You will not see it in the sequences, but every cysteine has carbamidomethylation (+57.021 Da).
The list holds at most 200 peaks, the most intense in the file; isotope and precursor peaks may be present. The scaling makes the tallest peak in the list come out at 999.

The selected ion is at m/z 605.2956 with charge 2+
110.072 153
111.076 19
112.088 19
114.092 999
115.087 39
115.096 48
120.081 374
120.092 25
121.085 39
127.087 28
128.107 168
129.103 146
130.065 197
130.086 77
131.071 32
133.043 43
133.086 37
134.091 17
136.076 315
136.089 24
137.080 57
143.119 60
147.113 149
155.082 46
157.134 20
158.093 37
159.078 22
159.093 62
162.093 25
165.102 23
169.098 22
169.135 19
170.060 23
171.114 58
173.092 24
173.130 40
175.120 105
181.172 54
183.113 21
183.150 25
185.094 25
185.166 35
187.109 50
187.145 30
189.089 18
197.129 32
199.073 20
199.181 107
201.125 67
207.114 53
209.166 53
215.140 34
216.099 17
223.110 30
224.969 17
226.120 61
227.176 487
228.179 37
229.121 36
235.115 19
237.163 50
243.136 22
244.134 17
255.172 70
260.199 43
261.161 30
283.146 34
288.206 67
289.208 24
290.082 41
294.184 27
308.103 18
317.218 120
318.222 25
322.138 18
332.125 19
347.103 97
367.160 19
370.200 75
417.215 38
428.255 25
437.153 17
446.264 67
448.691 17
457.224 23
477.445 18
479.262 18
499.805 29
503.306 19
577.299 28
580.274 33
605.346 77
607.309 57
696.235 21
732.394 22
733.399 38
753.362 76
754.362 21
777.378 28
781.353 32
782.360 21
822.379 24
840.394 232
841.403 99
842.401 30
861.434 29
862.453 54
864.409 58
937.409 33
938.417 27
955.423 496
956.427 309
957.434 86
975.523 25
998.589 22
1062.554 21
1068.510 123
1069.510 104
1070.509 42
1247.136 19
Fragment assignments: y1 at 147.113; y2 at 260.199; y3 at 317.218; y4 at 446.264; y6 at 753.362; y7 at 840.394; y8 at 955.423; y9 at 1068.510; b2 at 255.172; b3 at 370.200; b4 at 457.224; y1-H2O at 129.103; y1-NH3 at 130.086; y4-H2O at 428.255; y7-H2O at 822.379; y8-H2O at 937.409; b2-H2O at 237.163; a1 at 114.092; a2 at 227.176; GL-CO internal at 143.119; GL internal at 171.114; LD-CO internal at 201.125; LD internal at 229.121; CE internal at 290.082; CEG internal at 347.103; FCE internal at 437.153; immonium F at 120.081; immonium C(cam) at 133.043; a1 13C at 115.096; immonium F 13C at 121.085; a2 13C at 228.179; y3 13C at 318.222; y6 13C at 754.362; y7 13C at 841.403; y7 13C2 at 842.401; y8-H2O 13C at 938.417; y8 13C at 956.427; y8 13C2 at 957.434; y9 13C at 1069.510; y9 13C2 at 1070.509
Top candidate: (ac)-VLDSFCEGLK (fairly high, 85%); alternatively other (very low, 15%)
PTMs: acetylation on the N-terminus | Chemical formula: C53H84N12O18S | Precursor mass error: +1.6 ppm | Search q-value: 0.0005 | Source protein: Hemoglobin fetal subunit beta (P02081) | Taxon: Bos taurus | Precursor neutral mass: 1208.577 Da | Order not fixed by the main ion series: F5-C6

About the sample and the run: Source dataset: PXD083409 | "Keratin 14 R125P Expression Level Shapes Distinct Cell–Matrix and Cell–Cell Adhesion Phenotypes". Biological source: Homo sapiens. Sample details: material: integrin adhesion complexes from keratinocytes; time: 72 h culture; extract: DTBP-crosslinked integrin adhesion complex isolation, in-gel trypsin digestion. Digestion protease: trypsin. The mass spectrometer was Q Exactive HF.